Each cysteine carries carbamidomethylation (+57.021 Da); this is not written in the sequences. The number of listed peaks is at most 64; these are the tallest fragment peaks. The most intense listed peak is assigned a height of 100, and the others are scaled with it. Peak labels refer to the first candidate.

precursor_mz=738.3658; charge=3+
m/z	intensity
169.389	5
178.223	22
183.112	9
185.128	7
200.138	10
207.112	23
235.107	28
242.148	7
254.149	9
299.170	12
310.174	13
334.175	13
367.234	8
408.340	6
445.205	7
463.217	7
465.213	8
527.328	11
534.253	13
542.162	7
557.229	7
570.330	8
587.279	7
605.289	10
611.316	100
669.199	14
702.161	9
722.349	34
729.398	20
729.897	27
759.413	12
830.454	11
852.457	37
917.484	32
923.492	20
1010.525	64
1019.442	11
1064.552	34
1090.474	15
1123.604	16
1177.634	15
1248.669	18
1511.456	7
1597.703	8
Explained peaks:
310.174: y2
611.316: y5
852.457: y7
923.492: y8
1010.525: y9
1123.604: y10
235.107: b2
334.175: b3
463.217: b4
534.253: b5
605.289: b6
1019.442: b10
1090.474: b11
722.349: y6-NH3
445.205: b4-H2O
587.279: b6-H2O
207.112: a2
185.128: internal-AI
242.148: internal-IQ
465.213: internal-PGFY
Peptide call: SFVEAAQGNDAISAIQPGFYK
How sure: 0.99
Mods: none; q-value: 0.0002; Protein: Endolytic murein transglycosylase (mltG, A0QWQ6); Location: 109-129; Organism: Mycolicibacterium smegmatis; Neutral mass: 2212.076 Da; Order taken from the database: S1-F2, Q7-D10, I15-Q16, P17-F19, Y20-K21
Probable second peptide in the scan: QVALFSATMPAAIR, charge 2, m/z 738.41; its peaks: b3 299.170, y5 527.328, y7 759.413, y8 830.454, y9 917.484, y10 1064.552, y11 1177.634, y12 1248.669

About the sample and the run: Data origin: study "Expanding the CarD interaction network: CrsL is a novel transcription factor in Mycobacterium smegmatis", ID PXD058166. Sample organism: Mycolicibacterium smegmatis. Recorded for this sample: material: cells; genotype: CarD-FLAG; treatment: anhydrotetracycline induction; dose: 1 ng/mL anhydrotetracycline; time: stationary phase (24 h); medium: Middlebrook 7H9 with 0.2% glycerol and 0.05% Tween 80; extract: anti-FLAG immunoprecipitation eluate. Digest: trypsin. Acquired on Orbitrap Fusion Lumos with HCD.